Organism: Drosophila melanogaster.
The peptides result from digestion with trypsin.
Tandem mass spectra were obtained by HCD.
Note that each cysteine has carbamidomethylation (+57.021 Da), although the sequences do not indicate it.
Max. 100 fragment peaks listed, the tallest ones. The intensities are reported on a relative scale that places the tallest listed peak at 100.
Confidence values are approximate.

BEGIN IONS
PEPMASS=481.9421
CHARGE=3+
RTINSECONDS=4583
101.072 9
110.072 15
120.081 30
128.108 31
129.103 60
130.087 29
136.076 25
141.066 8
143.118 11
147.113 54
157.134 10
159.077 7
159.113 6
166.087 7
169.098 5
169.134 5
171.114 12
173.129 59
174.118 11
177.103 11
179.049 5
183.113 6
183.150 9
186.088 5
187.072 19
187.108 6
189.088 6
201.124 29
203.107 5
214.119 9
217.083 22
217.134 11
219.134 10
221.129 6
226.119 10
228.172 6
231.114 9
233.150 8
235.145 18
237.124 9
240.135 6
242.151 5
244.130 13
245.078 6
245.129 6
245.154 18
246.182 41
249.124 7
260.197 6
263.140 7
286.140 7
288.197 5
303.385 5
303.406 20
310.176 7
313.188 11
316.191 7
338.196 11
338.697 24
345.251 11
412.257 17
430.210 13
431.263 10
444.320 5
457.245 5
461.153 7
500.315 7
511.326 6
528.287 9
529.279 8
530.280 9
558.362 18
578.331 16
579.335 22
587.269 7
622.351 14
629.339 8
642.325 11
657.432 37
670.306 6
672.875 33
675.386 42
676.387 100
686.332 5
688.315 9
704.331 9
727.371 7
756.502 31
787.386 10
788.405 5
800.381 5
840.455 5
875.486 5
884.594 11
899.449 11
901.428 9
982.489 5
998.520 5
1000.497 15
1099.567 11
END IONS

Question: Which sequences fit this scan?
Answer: VTDEDKVVNVVVK (confident, 99%)

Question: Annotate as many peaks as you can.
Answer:
mz,ion
129.103,y1-H2O
130.087,y1-NH3
147.113,y1
173.129,y3^2
183.113,b2-H2O
201.124,b2
228.172,y2-H2O
246.182,y2
313.188,internal-VVN
345.251,y3
412.257,internal-VVNV
444.320,y4
461.153,internal-TDED
500.315,y9^2
558.362,y5
622.351,y11^2
657.432,y6
670.306,b6-H2O
672.875,y12^2
688.315,b6
756.502,y7
787.386,b7
884.594,y8
982.489,b9-H2O
1000.497,b9
1099.567,b10

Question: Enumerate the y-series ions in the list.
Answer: y1, y2, y3, y4, y5, y6, y7, y8, y9, y11 and y12.